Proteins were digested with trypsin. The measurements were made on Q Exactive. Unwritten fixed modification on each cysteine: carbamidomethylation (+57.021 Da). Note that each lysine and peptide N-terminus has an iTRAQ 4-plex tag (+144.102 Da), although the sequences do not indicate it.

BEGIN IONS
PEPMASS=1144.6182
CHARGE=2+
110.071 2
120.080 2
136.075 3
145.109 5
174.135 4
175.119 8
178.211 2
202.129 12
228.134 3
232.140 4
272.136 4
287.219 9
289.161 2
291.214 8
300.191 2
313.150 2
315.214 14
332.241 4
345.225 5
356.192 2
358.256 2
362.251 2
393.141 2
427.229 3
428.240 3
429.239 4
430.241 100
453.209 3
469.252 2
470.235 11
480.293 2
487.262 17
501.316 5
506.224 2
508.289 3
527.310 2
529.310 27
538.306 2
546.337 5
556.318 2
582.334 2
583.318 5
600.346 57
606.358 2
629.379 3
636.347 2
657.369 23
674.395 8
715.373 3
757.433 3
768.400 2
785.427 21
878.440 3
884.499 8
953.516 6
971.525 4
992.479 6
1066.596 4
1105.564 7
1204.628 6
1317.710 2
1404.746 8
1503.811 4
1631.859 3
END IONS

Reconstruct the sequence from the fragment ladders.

The neutral mass calculated from the precursor m/z 1144.6182 and charge 2+ is 2287.222 Da.

Here is the y series, read from the C-terminus and starting from water plus a proton (19.018):
y1 175.119: +156.101 = R
y2 289.161: +114.042 = N
y4 487.262: +198.101 = possibly P + T
y5 600.346: +113.084 = L/I
y6 715.373: +115.027 = D
y7 878.440: +163.067 = Y
y8 992.479: +114.039 = N
y9 1105.564: +113.085 = L/I
y10 1204.628: +99.064 = V
y11 1317.710: +113.082 = L/I
y12 1404.746: +87.036 = S
y13 1503.811: +99.065 = V
From the final y ion to the full peptide (MH+): 784.42 = a gap (residues unknown)

b series, reading in from the N-terminus, initial value a proton (1.007):
b1 202.129: +201.122 = G with the terminal +144.10
b2 315.214: +113.085 = L/I
b3 430.241: +115.027 = D
b4 529.310: +99.069 = V
b5 657.369: +128.059 = Q
b6 785.427: +128.058 = Q
b7 884.499: +99.072 = V
b8 971.525: +87.026 = S

The steps fix GLDVQQVSLVLNYDL<gap 198.101>NR, where a mass stands for residues that they leave open. L stands for leucine or isoleucine, which have the same mass.

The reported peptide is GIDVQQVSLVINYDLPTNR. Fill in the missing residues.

Gap 198.101 -> PT (198.100)
The peptide's calculated mass is 2287.229 Da.

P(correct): 99%
Matched peaks: [(175.12, "y1"), (289.16, "y2"), (487.26, "y4"), (600.35, "y5"), (715.37, "y6"), (878.44, "y7"), (992.48, "y8"), (1105.56, "y9"), (1204.63, "y10"), (1317.71, "y11"), (1404.75, "y12"), (1503.81, "y13"), (202.13, "b1"), (315.21, "b2"), (430.24, "b3"), (529.31, "b4"), (657.37, "b5"), (785.43, "b6"), (884.50, "b7"), (971.53, "b8"), (272.14, "y2-NH3"), (469.25, "y4-H2O"), (470.24, "y4-NH3"), (582.33, "y5-H2O"), (583.32, "y5-NH3"), (768.40, "b6-NH3"), (953.52, "b8-H2O"), (1066.60, "b9-H2O"), (174.14, "a1"), (287.22, "a2"), (501.32, "a4"), (757.43, "a6"), (228.13, "int(VQ)"), (300.19, "int(VSL)"), (313.15, "int(PTN)"), (356.19, "int(VQQ)"), (393.14, "int(NYD)"), (506.22, "int(INYD)"), (136.08, "immonium Y"), (145.11, "whole tag")]